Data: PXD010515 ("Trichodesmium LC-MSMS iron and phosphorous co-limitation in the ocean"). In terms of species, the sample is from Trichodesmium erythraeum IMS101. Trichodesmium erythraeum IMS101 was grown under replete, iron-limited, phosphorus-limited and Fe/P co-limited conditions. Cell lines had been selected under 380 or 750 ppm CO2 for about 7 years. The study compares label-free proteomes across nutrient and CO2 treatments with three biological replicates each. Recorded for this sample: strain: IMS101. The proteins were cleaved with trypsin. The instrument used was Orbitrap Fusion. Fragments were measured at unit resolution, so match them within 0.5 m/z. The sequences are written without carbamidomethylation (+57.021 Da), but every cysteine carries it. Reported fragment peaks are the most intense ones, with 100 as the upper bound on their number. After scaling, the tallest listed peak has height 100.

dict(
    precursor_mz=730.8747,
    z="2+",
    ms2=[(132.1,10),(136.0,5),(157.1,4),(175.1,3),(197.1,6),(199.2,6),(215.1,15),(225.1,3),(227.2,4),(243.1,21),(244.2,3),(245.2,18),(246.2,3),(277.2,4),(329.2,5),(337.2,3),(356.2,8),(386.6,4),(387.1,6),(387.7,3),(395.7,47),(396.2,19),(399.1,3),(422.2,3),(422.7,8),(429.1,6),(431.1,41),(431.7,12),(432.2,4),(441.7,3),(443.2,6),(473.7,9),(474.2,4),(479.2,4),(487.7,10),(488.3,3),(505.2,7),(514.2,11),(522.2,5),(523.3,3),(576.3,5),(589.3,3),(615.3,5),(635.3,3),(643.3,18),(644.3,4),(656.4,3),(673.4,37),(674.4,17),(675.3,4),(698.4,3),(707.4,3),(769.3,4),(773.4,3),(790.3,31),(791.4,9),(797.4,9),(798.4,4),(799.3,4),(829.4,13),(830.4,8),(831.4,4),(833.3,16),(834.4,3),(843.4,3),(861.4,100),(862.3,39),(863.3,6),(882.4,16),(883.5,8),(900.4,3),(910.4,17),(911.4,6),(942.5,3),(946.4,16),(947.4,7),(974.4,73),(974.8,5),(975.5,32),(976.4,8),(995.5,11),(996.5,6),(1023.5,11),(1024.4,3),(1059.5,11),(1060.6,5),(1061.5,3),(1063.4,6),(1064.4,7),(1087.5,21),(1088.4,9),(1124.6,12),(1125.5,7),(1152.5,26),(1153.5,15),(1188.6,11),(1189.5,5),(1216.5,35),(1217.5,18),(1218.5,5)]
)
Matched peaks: y1 (132.1), b2-17 (197.1), y2-18 (227.2), y2 (245.2), b3 (329.2), y3-18 (356.2), b7^2+ (395.7), b8^2+ (431.1), b4 (443.2), b9^2+ (487.7), b5 (514.2), b6 (643.3), b6 isotope (644.3), b7 (790.3), b7 isotope (791.4), a8 (833.3), b8-18 (843.4), b8 (861.4), b8 isotope (862.3), b9 (974.4), a10 (1059.5), b10 (1087.5), b10 isotope (1088.4), a11 (1188.6), b11 (1216.5), b11 isotope (1217.5)
Rank 1: RGDNAEM(+15.99)AIIELI (confidence 99%)
Formula: C61H105N17O22S; Explained intensity: 50%; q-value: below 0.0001; Taxon: Trichodesmium erythraeum; Precursor neutral mass: 1459.735 Da